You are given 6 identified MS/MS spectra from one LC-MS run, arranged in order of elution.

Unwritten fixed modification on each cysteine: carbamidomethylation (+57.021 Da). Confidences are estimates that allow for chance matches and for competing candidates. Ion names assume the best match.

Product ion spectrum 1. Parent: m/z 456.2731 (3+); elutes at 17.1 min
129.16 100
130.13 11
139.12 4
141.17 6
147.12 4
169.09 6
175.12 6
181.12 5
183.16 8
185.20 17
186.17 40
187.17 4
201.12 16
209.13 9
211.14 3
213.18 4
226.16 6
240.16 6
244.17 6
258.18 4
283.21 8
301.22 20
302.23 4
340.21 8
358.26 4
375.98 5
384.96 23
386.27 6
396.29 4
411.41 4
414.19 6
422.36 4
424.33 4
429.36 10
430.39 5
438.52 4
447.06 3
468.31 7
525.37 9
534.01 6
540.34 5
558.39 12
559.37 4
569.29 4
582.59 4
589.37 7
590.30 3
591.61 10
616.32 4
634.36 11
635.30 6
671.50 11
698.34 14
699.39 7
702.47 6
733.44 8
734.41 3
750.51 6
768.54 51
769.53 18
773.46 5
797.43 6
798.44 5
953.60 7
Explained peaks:
  129.16 y(1)-H2O
  147.12 y(1)
  186.17 b(2)
  244.17 y(2)
  283.21 b(3)-H2O or y(3)-H2O
  301.22 y(3) or b(3)
  384.96 y(7)^2
  414.19 b(4)
  429.36 y(4)
  540.34 y(5)-H2O
  558.39 y(5)
  559.37 y(5) iso1
  591.61 y(11)^2
  671.50 y(6)
  750.51 y(7)-H2O
  768.54 y(7)
  769.53 y(7) iso1
  953.60 y(9)
Possible identities:
1. GKDIGKPIEKGPK (almost certain, 99%)
PTMs: none; Residues whose order the peaks leave open: G1-K2, D3-I4, G5-K6, K10-G11

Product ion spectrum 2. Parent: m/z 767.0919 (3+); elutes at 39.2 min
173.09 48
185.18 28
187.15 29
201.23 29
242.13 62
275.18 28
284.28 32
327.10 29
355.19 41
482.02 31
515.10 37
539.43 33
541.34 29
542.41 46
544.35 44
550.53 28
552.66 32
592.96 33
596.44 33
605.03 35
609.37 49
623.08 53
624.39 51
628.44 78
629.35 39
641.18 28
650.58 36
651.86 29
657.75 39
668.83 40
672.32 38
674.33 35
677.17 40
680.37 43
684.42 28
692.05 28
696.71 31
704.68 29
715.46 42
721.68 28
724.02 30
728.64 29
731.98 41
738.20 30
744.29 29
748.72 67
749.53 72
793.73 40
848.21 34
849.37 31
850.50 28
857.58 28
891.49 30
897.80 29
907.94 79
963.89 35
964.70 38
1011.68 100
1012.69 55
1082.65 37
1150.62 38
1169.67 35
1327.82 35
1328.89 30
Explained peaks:
  173.09 b(2)
  187.15 b(4)^2
  242.13 b(3)-H2O
  275.18 y(2)
  609.37 b(13)^2
  628.44 y(6)
  629.35 y(6) iso1
  684.42 b(15)-H2O^2
  715.46 y(7) or b(7)
  749.53 y(16)^2
  907.94 y(19)^2
  963.89 y(20)^2
  1011.68 y(10)
  1012.69 y(10) iso1
  1082.65 y(11)
  1169.67 y(12)
  1327.82 y(14)
  1328.89 y(14) iso1
Possible identities:
1. ATSLLTQSGLASSAPAKSPGAQKK (highly likely, 90%)
PTMs: none; Residues whose order the peaks leave open: A1-T2, S3-L4, T6-S8, G9-L10, A11-S12, P15-S18, P19-Q22

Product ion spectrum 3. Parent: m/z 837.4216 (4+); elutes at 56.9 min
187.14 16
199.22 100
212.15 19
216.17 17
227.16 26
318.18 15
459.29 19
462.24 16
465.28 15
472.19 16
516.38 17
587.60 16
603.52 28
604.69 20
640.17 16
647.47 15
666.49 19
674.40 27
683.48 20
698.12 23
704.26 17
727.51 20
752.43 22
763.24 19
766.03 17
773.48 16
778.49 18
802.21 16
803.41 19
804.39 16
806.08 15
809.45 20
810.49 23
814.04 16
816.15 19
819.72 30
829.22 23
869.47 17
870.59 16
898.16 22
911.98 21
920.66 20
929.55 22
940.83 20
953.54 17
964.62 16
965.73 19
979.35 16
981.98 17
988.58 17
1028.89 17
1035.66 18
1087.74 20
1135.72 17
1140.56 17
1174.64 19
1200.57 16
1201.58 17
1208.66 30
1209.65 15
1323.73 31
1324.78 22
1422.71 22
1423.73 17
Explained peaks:
  199.22 a(2)
  227.16 b(2)
  459.29 y(4)
  516.38 y(5)
  603.52 y(6)
  674.40 y(7)
  778.49 b(8)-H2O
  803.41 y(8)
  869.47 y(17)^2
  1208.66 y(12)
  1209.65 y(12) iso1
  1323.73 y(13)
  1324.78 y(13) iso1
  1422.71 y(14)
  1423.73 y(14) iso1
Possible identities:
1. LISQTGPVHAPIFTM(+15.99)SVEVDGSNFEASGPSKK (highly likely, 90%)
PTMs: oxidation on M15; Residues whose order the peaks leave open: S3-M15, S16-E18, G21-F24, P29-K32

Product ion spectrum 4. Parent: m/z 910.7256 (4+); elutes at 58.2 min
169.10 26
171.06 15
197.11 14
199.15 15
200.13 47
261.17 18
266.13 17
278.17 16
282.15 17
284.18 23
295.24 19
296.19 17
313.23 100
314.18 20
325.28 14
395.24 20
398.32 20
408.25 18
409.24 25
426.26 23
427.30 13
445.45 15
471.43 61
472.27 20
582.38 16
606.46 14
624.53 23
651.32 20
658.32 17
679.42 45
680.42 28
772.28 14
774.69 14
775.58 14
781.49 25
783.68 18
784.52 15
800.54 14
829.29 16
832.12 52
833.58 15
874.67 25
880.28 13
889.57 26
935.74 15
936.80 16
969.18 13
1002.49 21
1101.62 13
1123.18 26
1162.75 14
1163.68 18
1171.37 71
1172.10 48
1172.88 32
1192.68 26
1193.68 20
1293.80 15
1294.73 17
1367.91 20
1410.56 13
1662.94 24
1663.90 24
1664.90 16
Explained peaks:
  200.13 b(2)
  261.17 y(2)
  295.24 b(3)-H2O
  313.23 b(3)
  398.32 a(4)
  408.25 b(4)-H2O
  409.24 b(4)-NH3
  426.26 b(4)
  471.43 y(4)
  472.27 y(4) iso1
  582.38 y(5)-NH3
  606.46 b(6)-H2O
  624.53 b(6)
  783.68 y(14)^2
  800.54 y(7)
  832.12 y(15)^2
  889.57 b(9)-H2O
  1171.37 y(21)^2
  1293.80 y(24)^2
  1662.94 y(15)
  1663.90 y(15) iso1
Possible identities:
1. QALLPTPVSFGSTPPSPYHPPPQSEQVNSKPLNK (highly likely, 90%)
PTMs: none; Residues whose order the peaks leave open: Q1-A2, P5-T6, P7-F10, G11-T13, P14-H19, P21-V27, N28-K30, P31-L32, N33-K34

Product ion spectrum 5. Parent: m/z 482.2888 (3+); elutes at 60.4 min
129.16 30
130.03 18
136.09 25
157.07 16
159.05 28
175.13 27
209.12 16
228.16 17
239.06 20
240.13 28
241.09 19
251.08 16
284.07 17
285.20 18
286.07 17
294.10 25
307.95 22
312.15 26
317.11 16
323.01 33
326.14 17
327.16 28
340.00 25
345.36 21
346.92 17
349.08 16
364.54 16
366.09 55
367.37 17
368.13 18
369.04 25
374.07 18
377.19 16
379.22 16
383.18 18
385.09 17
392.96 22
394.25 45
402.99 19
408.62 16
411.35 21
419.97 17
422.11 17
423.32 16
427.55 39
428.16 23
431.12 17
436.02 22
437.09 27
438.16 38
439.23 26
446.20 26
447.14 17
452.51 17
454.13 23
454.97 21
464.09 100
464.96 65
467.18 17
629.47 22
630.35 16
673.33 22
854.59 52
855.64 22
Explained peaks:
  157.07 y(1)-H2O
  159.05 a(2)
  175.13 y(1)
  379.22 y(6)^2
  427.55 y(7)^2
  629.47 y(5)
  673.33 y(12)^2
  854.59 y(7)
  855.64 y(7) iso1
Possible identities:
1. VSGISFPKVELLR (highly likely, 90%)
PTMs: none; Residues whose order the peaks leave open: S2-F6, V9-L12

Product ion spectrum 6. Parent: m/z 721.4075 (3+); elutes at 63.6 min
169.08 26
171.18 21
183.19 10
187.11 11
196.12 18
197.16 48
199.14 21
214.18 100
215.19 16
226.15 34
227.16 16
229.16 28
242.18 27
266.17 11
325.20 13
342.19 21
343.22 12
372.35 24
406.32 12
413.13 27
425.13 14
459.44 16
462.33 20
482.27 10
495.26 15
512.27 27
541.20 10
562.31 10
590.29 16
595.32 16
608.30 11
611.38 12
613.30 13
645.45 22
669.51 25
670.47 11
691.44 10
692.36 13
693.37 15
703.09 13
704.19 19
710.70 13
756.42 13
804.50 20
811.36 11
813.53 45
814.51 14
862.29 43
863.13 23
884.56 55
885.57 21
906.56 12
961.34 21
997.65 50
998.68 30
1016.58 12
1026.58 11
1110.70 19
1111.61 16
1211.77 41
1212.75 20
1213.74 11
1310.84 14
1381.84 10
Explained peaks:
  214.18 a(2)
  242.18 b(2)
  372.35 y(3)
  459.44 y(4)
  669.51 y(6)
  670.47 y(6) iso1
  691.44 y(14)^2
  704.19 b(14)^2
  756.42 y(7)
  804.50 y(16)-H2O^2
  813.53 y(8)
  814.51 y(8) iso1
  862.29 y(17)^2
  884.56 y(9)
  885.57 y(9) iso1
  961.34 y(19)^2
  997.65 y(10)
  998.68 y(10) iso1
  1110.70 y(11)
  1111.61 y(11) iso1
  1211.77 y(12)
  1212.75 y(12) iso1
  1310.84 y(13)
  1381.84 y(14)
Possible identities:
1. QIPTPEDAVTILAGSPLSPKK (almost certain, 98%)
PTMs: none; Residues whose order the peaks leave open: Q1-I2, P3-T4, P5-D7, P16-L17, P19-K21

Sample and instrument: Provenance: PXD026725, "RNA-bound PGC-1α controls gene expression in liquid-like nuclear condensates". Source species: Mus musculus. Proteins were digested with trypsin. Expect fragment mass errors of up to 0.5 m/z.